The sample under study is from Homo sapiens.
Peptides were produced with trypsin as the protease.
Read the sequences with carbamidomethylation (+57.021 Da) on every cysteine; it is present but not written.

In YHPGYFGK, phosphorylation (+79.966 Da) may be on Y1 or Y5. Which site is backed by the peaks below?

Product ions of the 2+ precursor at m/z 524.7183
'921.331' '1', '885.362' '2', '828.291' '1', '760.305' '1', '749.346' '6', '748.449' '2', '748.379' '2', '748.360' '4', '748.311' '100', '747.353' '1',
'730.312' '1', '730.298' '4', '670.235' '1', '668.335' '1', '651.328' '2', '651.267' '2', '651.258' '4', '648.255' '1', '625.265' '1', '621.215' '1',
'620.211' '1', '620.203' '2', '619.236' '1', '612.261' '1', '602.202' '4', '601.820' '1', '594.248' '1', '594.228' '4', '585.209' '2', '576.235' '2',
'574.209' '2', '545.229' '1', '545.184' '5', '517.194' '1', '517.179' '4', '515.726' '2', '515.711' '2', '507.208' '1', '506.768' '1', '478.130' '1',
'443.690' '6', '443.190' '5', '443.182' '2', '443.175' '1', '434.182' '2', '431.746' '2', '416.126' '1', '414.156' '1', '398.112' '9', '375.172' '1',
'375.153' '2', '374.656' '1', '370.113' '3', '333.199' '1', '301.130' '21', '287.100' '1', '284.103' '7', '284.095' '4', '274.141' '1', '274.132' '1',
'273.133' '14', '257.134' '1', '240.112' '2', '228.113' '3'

The evidence from b2 at 301.130, y7^2 at 443.190 and y6 at 748.311 fits Y5 and not Y1. The site is Y5, and the peptide is written YHPGY[+79.9663]FGK.

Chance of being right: 0.99
Assignments: 748.31: y6; 301.13: b2; 273.13: a2; 398.11: internal PGY[+79.9663]; 545.18: internal PGY[+79.9663]F; 443.19: y7^2; 602.20: internal PGY[+79.9663]FG; 594.23: y4; 651.26: y5; 885.36: y7; 515.71: parent-18^2; 414.16: b6-18^2; 374.66: y6^2